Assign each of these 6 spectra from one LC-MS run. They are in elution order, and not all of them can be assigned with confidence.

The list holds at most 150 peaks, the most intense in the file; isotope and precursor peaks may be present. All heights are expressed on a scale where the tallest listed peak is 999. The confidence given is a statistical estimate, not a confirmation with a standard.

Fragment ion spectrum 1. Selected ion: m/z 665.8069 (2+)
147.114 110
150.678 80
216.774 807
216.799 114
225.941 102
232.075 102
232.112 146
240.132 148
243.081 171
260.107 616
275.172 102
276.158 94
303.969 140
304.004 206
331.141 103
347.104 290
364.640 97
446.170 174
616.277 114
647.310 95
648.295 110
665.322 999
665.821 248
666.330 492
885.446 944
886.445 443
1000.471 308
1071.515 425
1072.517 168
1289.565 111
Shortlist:
1. VC(+57.02)ADPNNEGVQK: 0.99
PTMs: carbamidomethylation on C2; Share of listed intensity explained: 50%
Interpreted peaks: 147.114 y1 | 275.172 y2 | 885.446 y8 | 1000.471 y9 | 1071.515 y10 | 616.277 y11++ | 260.107 b2 | 331.141 b3 | 446.170 b4 | 232.112 a2 | 232.075 int(C(+57.02)A) | 347.104 int(C(+57.02)AD) | 886.445 y8 isotope | 1072.517 y10 isotope

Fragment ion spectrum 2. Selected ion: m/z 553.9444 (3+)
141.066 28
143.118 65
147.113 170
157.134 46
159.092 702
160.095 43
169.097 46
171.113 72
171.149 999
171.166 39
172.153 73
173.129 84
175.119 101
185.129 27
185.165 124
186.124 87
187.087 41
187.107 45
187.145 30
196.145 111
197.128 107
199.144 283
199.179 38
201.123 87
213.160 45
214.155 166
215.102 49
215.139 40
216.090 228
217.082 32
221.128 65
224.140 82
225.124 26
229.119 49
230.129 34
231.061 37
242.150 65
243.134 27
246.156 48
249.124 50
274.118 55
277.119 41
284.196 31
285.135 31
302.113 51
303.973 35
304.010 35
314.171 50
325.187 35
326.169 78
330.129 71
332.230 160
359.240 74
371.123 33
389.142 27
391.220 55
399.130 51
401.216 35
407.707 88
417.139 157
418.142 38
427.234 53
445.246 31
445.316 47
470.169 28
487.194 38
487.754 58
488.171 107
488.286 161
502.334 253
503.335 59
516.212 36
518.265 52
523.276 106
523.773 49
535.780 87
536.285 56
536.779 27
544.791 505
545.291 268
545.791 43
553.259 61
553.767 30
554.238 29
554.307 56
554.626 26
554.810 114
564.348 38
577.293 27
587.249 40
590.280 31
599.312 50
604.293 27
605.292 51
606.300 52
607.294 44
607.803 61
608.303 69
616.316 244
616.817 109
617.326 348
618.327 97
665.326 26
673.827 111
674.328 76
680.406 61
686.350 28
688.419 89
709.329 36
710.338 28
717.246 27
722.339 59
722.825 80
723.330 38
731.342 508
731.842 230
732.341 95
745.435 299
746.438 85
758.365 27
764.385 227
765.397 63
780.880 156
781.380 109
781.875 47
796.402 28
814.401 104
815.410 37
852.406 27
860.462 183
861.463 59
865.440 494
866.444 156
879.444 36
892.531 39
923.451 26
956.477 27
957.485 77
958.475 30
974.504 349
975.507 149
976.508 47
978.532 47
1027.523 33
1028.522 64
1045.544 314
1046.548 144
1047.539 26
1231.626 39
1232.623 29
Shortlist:
1. VVDDWANDGWGLK(+57.02)K: 0.60
2. VVDDWANDGWGLKK(+57.02): 0.30
Same sequence; the site is what is uncertain.
Interpreted peaks for the leading candidate: 147.113 y1 | 332.230 y2 | 445.316 y3 | 502.334 y4 | 688.419 y5 | 745.435 y6 | 860.462 y7 | 974.504 y8 | 487.754 y8++ | 1045.544 y9 | 523.276 y9++ | 1231.626 y10 | 616.316 y10++ | 673.827 y11++ | 731.342 y12++ | 780.880 y13++ | 199.144 b2 | 314.171 b3 | 957.485 y8-NH3 | 1027.523 y9-H2O | 1028.522 y9-NH3 | 607.803 y10-NH3++ | 722.339 y12-H2O++ | 722.825 y12-NH3++ | 171.149 a2 | 143.118 int(GL-CO) | 171.113 int(GL) | 187.107 int(VD-CO) | 215.102 int(VD) | 231.061 int(DD) | 274.118 int(DW-CO) | 302.113 int(DW) | 330.129 int(VDD) | 417.139 int(DDW) | 487.194 int(DWAN) | 516.212 int(VDDW) | 159.092 imm. W | 160.095 imm. W isotope | 172.153 a2 isotope | 418.142 int(DDW) isotope | 503.335 y4 isotope | 523.773 y9++ isotope | 608.303 y10-NH3++ isotope | 616.817 y10++ isotope | 674.328 y11++ isotope | 723.330 y12-NH3++ isotope | 731.842 y12++ isotope | 732.341 y12++ 2nd isotope | 746.438 y6 isotope | 781.380 y13++ isotope | 781.875 y13++ 2nd isotope | 861.463 y7 isotope | 975.507 y8 isotope | 976.508 y8 2nd isotope | 1046.548 y9 isotope | 1232.623 y10 isotope

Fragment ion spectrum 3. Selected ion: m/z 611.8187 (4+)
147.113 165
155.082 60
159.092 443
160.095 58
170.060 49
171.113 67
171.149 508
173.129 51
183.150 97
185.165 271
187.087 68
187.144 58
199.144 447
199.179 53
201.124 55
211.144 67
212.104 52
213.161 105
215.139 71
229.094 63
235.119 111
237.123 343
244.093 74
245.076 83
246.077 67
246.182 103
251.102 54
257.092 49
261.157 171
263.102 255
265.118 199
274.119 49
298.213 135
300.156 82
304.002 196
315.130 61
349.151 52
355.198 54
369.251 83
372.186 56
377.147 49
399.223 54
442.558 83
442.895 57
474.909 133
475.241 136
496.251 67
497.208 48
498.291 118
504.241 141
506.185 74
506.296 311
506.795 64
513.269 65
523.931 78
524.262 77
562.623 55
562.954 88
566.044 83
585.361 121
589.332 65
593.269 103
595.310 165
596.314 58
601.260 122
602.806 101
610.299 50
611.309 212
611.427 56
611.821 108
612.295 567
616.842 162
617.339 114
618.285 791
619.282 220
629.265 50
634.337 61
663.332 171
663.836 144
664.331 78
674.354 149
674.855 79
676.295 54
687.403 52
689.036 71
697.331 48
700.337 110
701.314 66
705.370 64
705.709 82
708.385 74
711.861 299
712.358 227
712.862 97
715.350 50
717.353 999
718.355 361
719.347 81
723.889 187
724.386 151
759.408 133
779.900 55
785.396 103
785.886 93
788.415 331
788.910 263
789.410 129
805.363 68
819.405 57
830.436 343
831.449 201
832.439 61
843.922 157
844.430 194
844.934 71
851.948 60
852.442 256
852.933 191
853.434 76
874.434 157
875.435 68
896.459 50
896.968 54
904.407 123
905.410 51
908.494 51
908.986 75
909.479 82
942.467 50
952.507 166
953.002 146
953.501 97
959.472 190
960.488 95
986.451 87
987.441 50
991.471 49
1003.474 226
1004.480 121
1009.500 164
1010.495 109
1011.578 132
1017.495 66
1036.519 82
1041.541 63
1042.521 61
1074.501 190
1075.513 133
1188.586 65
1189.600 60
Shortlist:
1. WSGPLSLQEVDERPQHPLQ(+0.98)VK: 0.90
PTMs: deamidation on Q19; Share of listed intensity explained: 20%
Interpreted peaks: 147.113 y1 | 246.182 y2 | 585.361 y5 | 616.842 y10++ | 674.354 y11++ | 723.889 y12++ | 788.415 y13++ | 852.442 y14++ | 908.986 y15++ | 952.507 y16++ | 274.119 b2 | 779.900 y13-NH3++ | 843.922 y14-NH3++ | 611.821 parent++++ | 159.092 imm. W | 160.095 imm. W isotope | 617.339 y10++ isotope | 674.855 y11++ isotope | 724.386 y12++ isotope | 788.910 y13++ isotope | 789.410 y13++ 2nd isotope | 844.430 y14-NH3++ isotope | 844.934 y14-NH3++ 2nd isotope | 909.479 y15++ isotope | 953.002 y16++ isotope | 953.501 y16++ 2nd isotope

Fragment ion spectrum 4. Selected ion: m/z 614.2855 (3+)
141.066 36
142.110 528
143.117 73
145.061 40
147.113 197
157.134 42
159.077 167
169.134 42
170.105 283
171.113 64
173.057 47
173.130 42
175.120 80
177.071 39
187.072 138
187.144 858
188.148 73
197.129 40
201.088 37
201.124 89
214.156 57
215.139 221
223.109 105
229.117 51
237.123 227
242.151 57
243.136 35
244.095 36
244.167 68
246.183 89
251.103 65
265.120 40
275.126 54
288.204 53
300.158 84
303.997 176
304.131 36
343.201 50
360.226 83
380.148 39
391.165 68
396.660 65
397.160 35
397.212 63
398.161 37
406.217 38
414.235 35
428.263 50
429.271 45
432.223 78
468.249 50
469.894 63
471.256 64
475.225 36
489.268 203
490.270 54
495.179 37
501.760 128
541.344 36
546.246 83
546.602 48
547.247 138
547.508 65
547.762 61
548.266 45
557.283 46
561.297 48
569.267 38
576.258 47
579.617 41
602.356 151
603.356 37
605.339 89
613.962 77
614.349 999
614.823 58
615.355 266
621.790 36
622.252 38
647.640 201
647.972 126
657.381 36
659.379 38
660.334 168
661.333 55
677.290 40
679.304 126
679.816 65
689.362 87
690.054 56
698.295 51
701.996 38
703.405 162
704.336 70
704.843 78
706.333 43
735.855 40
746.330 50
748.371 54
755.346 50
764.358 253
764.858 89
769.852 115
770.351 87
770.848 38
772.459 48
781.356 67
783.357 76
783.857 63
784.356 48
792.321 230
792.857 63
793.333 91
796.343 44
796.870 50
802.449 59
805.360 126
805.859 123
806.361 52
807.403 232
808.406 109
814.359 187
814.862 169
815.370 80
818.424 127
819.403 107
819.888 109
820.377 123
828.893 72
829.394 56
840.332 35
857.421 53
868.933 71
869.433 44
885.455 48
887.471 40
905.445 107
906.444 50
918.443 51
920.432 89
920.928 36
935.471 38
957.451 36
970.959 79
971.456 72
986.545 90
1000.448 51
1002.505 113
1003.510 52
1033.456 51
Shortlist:
1. HHGDVMDLQFLDQER selected as M+1: 0.90
PTMs: none; Share of listed intensity explained: 12%
Interpreted peaks: 175.120 y1 | 432.223 y3 | 547.247 y4 | 660.334 y5 | 807.403 y6 | 935.471 y7 | 275.126 b2 | 546.246 b5 | 677.290 b6 | 792.321 b7 | 396.660 b7++ | 1033.456 b9 | 265.120 y4-H2O++ | 918.443 y7-NH3 | 920.432 parent++ | 397.160 b7++ isotope | 661.333 y5 isotope | 808.406 y6 isotope | 920.928 parent++ isotope

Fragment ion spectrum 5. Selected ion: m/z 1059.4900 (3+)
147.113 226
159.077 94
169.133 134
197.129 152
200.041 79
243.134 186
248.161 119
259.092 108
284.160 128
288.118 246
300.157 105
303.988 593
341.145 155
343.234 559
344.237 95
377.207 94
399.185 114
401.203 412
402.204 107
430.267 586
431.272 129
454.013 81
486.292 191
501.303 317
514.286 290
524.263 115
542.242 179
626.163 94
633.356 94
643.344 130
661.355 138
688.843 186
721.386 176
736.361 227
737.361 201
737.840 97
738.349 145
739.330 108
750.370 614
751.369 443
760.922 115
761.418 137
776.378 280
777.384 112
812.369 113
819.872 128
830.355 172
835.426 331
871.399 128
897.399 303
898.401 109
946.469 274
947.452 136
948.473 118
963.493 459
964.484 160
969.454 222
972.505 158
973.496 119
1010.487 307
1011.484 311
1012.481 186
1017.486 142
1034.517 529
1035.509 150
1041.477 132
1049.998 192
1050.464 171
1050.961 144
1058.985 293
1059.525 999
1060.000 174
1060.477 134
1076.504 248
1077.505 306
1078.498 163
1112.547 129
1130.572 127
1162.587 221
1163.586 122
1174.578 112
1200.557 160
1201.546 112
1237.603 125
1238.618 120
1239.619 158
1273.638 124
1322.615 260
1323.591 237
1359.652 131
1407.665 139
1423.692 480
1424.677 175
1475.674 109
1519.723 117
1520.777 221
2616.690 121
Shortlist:
1. TGELIFDPVSASDTGDFTC(+57.02)QAQNGYASPVK selected as M+1: 0.99
PTMs: carbamidomethylation on C19; Share of listed intensity explained: 41%
Interpreted peaks: 147.113 y1 | 343.234 y3 | 430.267 y4 | 501.303 y5 | 721.386 y7 | 835.426 y8 | 963.493 y9 | 1034.517 y10 | 1162.587 y11 | 1322.615 y12 | 1200.557 y23++ | 159.077 b2 | 288.118 b3 | 401.203 b4 | 514.286 b5 | 661.355 b6 | 776.378 b7 | 972.505 b9 | 1130.572 b11 | 946.469 y9-NH3 | 1017.486 y10-NH3 | 1050.464 y20-NH3++ | 643.344 b6-H2O | 1112.547 b11-H2O | 486.292 a5 | 633.356 a6 | 169.133 int(PV-CO) | 197.129 int(PV) | 243.134 int(EL) | 284.160 int(PVS) | 300.157 int(GEL) | 399.185 int(DPVS) | 344.237 y3 isotope | 402.204 b4 isotope | 431.272 y4 isotope | 777.384 b7 isotope | 1050.961 y20-NH3++ isotope | 1163.586 y11 isotope

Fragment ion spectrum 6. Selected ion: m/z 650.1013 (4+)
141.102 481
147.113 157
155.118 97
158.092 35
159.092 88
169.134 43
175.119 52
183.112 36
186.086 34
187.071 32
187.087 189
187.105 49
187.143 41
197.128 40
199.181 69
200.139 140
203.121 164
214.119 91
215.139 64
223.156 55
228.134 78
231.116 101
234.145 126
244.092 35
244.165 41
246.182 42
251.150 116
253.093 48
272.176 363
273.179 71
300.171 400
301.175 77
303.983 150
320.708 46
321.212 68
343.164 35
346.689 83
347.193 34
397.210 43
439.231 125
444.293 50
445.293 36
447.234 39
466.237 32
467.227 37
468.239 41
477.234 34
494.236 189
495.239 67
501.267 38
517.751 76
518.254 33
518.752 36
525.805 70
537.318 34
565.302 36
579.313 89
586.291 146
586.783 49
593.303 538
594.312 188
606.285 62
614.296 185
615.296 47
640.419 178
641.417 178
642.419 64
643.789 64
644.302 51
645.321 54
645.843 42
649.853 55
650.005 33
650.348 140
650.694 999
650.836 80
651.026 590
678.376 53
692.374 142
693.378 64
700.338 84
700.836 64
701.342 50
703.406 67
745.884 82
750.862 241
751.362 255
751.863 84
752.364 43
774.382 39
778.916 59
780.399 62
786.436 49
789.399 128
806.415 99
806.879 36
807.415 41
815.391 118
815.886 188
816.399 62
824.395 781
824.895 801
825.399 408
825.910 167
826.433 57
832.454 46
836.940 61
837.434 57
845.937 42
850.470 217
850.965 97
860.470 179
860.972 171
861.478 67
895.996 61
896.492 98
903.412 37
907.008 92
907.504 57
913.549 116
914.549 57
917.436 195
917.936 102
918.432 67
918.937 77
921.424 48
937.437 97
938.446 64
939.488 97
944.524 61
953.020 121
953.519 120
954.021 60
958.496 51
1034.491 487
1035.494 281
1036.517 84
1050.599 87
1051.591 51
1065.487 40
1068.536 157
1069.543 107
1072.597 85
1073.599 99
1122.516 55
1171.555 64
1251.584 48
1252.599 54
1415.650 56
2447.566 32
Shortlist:
1. HAVDAVVNAANEELLHGGGLAQALVK selected as M+1: 0.90
PTMs: none; Share of listed intensity explained: 19%
Interpreted peaks: 147.113 y1 | 246.182 y2 | 913.549 y10 | 1050.599 y11 | 525.805 y11++ | 703.406 y14++ | 860.470 y17++ | 895.996 y18++ | 953.020 y19++ | 494.236 b5 | 593.303 b6 | 692.374 b7 | 346.689 b7++ | 806.415 b8 | 439.231 b9++ | 789.399 b8-NH3 | 466.237 b10-NH3++ | 649.853 parent++++ | 347.193 b7++ isotope | 495.239 b5 isotope | 594.312 b6 isotope | 693.378 b7 isotope | 807.415 b8 isotope | 860.972 y17++ isotope | 861.478 y17++ 2nd isotope | 896.492 y18++ isotope | 914.549 y10 isotope | 953.519 y19++ isotope | 954.021 y19++ 2nd isotope

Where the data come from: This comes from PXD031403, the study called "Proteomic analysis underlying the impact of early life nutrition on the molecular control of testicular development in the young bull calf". Derived from Bos taurus. Sample conditions: material: testes parenchyma. Peptides were produced with trypsin as the protease. The peptide ions were fragmented by HCD; the mass spectrometer was Q Exactive.